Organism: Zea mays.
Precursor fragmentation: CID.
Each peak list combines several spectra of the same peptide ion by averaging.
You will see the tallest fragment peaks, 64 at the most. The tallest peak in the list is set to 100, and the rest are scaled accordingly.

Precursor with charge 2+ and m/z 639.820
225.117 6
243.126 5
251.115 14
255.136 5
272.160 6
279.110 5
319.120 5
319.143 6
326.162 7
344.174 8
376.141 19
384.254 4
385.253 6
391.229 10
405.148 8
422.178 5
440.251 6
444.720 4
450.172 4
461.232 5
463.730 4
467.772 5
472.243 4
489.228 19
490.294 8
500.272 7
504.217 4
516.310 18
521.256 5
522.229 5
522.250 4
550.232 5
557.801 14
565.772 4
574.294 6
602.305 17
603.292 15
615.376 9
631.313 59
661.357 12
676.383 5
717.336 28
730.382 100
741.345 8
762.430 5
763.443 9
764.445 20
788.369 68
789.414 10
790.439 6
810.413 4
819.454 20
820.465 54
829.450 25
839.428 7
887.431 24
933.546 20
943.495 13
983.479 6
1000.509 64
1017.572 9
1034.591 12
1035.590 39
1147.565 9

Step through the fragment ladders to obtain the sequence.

Precursor m/z 639.820 at 2+ works out to 1277.625 Da neutral mass.

The y-ion series, read from the C-terminus, with a start of 19.018 (water plus a proton):
y2 272.160: +253.142 = a gap, perhaps P + R
y3 385.253: +113.093 = L/I
y4 500.272: +115.019 = D
y5 631.313: +131.041 = M
y6 730.382: +99.069 = V
y7 829.450: +99.068 = V
y8 943.495: +114.045 = N
y9 1000.509: +57.014 = G
y10 1147.565: +147.056 = F
Subtracting the last y ion from MH+: 131.07 = M

Start at 1.007 (a proton) and follow the b series from the N-terminus:
b2 279.110: +278.103 = a gap, perhaps D + Y, or F + M
b4 450.172: +171.062 = a gap, perhaps G + N

These steps get as far as MFGNVVMDL<253.142>, leaving the gaps open. Read L as L or I.

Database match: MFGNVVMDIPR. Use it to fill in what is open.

253.142 = PR (calculated 253.154)
Peptide mass: 1277.626 Da (calculated).

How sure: near certain, 99%
Assignments: a2 at 251.115; y2-NH3 at 255.136; y2 at 272.160; b2 at 279.110; internal DIP at 326.162; y3 at 385.253; a4 at 422.178; b4 at 450.172; y8-NH3^2+ at 463.730; y8^2+ at 472.243; y4 at 500.272; y10-NH3^2+ at 565.772; y10^2+ at 574.294; y5 at 631.313; y6 at 730.382; y7 at 829.450; y8 at 943.495; y9-NH3 at 983.479; y9 at 1000.509; y10 at 1147.565